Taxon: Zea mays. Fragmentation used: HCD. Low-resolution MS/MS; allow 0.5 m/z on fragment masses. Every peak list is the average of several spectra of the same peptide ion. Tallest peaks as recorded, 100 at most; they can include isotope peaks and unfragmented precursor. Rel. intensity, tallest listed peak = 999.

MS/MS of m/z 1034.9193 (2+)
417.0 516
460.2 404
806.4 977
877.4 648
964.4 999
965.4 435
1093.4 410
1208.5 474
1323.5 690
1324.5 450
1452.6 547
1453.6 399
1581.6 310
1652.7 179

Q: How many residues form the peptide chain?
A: It contains 20 residues.

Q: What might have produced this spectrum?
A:
#1 DDGEAEEDDESAGDSSISLK - firm, 99%

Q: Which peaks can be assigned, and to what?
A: b4 (417.0), y4 (460.2), y8 (806.4), y9 (877.4), y10 (964.4), y10 13C (965.4), y11 (1093.4), y12 (1208.5), y13 (1323.5), y13 13C (1324.5), y14 (1452.6), y14 13C (1453.6), y15 (1581.6), y16 (1652.7)

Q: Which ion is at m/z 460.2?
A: The peak at m/z 460.2 belongs to y4, i.e. the last 4 residues (ISLK), charge 1+.